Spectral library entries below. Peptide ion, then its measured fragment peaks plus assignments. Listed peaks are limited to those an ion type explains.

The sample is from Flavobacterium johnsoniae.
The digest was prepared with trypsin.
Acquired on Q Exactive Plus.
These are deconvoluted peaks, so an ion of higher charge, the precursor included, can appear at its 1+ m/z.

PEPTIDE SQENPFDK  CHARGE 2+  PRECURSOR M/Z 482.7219
[84.0813, 46] "imm. K-NH3"
[87.0558, 8] "imm. N"
[102.0552, 37] "imm. E"
[120.0809, 13] "imm. F"
[129.1024, 69] "y1-H2O"
[130.0865, 37] "y1-NH3"
[147.1128, 58] "y1"
[198.0873, 11] "b2-H2O"
[216.0977, 13] "b2"
[244.1286, 5] "y2-H2O"
[262.1390, 33] "y2"
[473.7184, 12] "precursor-H2O^2"
[556.2347, 17] "b5"
[703.2964, 5] "b6"
[964.4352, 100] "precursor"
Estimated confidence: 95%

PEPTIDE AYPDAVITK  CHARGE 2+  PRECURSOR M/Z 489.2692
[70.0659, 100] "imm. P"
[72.0815, 7] "imm. V"
[84.0814, 5] "imm. K-NH3"
[129.1024, 9] "y1-H2O"
[130.0865, 3] "y1-NH3"
[136.0758, 24] "imm. Y"
[147.1128, 6] "y1"
[207.1128, 27] "a2"
[213.0871, 3] "internal PD"
[235.1076, 4] "b2"
[248.1604, 3] "y2"
[284.1245, 11] "internal PDA"
[361.2452, 4] "y3"
[383.1928, 9] "internal PDAV"
[496.2758, 4] "internal PDAVI"
[531.3537, 3] "y5"
[646.3769, 9] "y6"
[743.4299, 61] "y7"
Estimated confidence: 99%